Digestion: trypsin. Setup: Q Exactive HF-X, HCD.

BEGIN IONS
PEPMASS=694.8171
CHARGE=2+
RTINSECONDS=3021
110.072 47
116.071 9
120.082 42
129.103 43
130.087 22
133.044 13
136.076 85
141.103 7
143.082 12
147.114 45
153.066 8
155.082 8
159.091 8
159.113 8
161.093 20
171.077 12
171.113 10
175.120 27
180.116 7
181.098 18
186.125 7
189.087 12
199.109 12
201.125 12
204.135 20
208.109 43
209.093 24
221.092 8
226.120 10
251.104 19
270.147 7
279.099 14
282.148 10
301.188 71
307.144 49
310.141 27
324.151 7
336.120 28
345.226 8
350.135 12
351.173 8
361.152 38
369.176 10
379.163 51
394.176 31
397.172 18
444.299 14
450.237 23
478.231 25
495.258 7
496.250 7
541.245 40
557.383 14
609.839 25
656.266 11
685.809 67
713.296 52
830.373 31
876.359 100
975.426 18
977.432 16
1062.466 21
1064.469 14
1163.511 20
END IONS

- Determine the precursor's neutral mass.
  Taking the proton mass 1.00728 off the m/z and then multiplying by 2 gives 1387.620 Da.

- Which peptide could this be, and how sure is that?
  QPTSVYGDFSC(+57.02)K
Estimated confidence: 0.99
Other possibilities: none

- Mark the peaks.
  Imm-F (120.082), y1-H2O (129.103), y1-NH3 (130.087), Imm-C(cam) (133.044), Imm-Y (136.076), y1 (147.114), internal-TS-CO (161.093), internal-TS-H2O (171.077), internal-PT-CO (171.113), internal-PT-H2O (181.098), internal-TS (189.087), internal-PT (199.109), b2-H2O (208.109), b2-NH3 (209.093), internal-YG (221.092), b2 (226.120), y2 (307.144), b3-NH3 (310.141), internal-YGD (336.120), internal-DFS (350.135), y3 (394.176), b4-NH3 (397.172), b5-H2O (495.258), y4 (541.245), p-H2O++ (685.809), y6 (713.296), b8-H2O (830.373), y7 (876.359), y8 (975.426), b9-H2O (977.432), y9 (1062.466), b10-H2O (1064.469), y10 (1163.511)

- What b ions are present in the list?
  b2.

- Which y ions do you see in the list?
  y1, y2, y3, y4, y6, y7, y8, y9 and y10.